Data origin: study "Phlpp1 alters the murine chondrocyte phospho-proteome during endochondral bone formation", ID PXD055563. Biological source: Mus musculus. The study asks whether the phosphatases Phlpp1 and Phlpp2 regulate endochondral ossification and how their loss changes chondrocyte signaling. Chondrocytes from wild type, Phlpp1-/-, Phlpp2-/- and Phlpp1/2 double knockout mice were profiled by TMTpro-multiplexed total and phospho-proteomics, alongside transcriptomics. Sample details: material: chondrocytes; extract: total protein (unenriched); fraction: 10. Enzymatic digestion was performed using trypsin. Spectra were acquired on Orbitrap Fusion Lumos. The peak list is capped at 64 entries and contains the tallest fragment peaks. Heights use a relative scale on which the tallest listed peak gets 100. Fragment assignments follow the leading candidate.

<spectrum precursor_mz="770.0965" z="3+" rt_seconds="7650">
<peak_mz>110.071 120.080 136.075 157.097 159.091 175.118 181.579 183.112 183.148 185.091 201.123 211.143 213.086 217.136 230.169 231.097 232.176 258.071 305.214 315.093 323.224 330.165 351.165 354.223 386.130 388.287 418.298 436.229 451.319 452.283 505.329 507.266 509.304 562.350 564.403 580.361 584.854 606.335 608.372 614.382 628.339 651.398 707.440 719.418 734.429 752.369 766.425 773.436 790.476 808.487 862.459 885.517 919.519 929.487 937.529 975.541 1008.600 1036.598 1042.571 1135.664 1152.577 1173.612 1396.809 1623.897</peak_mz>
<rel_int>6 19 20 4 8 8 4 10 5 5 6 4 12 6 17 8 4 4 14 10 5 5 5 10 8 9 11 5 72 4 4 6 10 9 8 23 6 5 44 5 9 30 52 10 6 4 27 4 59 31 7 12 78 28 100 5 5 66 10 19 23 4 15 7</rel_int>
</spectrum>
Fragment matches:
ion	m/z
y1+	451.319
y2+	580.361
y3+	651.398
y4+	766.425
y5+	929.487
y6+	1042.571
y7+	1173.612
b1+	452.283
b2+	509.304
b3+	608.372
b4+	707.440
b5+	808.487
b6+	937.529
b7+	1036.598
b8+	1135.664
y2-H2O+	562.350
b5-H2O+	790.476
b6-H2O+	919.519
a7+	1008.600
internal-GV	157.097
internal-VT-H2O	183.112
internal-VT	201.123
internal-TE-H2O	213.086
internal-TE	231.097
internal-VTE	330.165
internal-VMIY	507.266
F immonium	120.080
Y immonium	136.075
whole tag	305.214
Ranking:
1. [TMTpro]-FGVVTEVVMIYDAEK[TMTpro] [0.99]
Mods: a TMTpro tag on the N-terminus and a TMTpro tag on K15; Calculated mass: 2307.2682 Da; Backbone bonds with an ion: 14 of 14; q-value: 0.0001; Source protein: DAZ-associated protein 1 (Dazap1, Q9JII5); Position in protein: 136-150; Organism: Mus musculus; Precursor neutral mass: 2307.268 Da; Order not shown by the fragments: none